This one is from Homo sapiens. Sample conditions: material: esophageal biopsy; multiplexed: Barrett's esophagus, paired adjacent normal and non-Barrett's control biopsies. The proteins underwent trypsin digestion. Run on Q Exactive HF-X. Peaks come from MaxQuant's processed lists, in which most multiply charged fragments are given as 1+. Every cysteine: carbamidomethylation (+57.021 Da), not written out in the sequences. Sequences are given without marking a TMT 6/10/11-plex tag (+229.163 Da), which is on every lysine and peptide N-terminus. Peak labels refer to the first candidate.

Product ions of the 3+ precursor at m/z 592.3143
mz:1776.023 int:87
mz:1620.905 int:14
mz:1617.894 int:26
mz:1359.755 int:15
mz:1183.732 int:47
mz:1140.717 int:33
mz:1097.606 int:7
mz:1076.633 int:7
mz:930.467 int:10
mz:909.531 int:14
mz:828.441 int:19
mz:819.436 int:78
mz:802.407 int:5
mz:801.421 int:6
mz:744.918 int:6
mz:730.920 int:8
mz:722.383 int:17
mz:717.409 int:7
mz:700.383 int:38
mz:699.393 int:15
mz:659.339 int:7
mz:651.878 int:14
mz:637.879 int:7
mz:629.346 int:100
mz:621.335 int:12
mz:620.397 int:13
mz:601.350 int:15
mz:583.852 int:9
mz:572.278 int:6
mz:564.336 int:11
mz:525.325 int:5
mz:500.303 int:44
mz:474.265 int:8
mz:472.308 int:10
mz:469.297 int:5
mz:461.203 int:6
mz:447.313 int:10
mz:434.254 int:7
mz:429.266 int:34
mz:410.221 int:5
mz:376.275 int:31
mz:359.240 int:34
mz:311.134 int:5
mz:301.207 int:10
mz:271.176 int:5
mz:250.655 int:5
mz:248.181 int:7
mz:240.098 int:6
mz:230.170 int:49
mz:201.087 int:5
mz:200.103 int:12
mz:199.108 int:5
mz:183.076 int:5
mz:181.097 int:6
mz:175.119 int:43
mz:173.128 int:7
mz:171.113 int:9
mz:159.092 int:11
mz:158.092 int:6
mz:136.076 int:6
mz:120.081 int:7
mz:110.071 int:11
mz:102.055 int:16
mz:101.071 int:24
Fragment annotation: y1+ +R at 175.119, y3+ +AL at 359.240, y4+ +D at 474.265, y5+ +F at 621.335, y6+ +T at 722.383, y7+ +P at 819.436, y7++ at 410.221, b1+ +A at 301.207, b2+ +Q at 429.266, b3+ +A at 500.303, b4+ +E at 629.346, b5+ +A at 700.383, b6+ +Q at 828.441, y1-NH3+ at 158.092, y2-NH3+ at 271.176, y7-H2O+ at 801.421, y7-NH3+ at 802.407, y8-NH3+ at 930.467, a3+ at 472.308, a4+ at 601.350, internal PT-CO at 171.113, internal PT-H2O at 181.097, internal AE-H2O at 183.076, internal PT at 199.108, internal QA at 200.103, internal AE at 201.087, internal PTFD at 461.203, imm Q at 101.071, imm E at 102.055, imm F at 120.081, tag ion at 230.170
Possible identities:
#1 AQAEAQQPTFDALR, 0.99
Elemental formula: C74[13C]4H124N21[15N]O25; Explained intensity: 58%; Cleavages seen: 12 of 13; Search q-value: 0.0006; Species: Homo sapiens; Measured neutral mass: 1773.921 Da; Order not fixed by the main ion series: A12-L13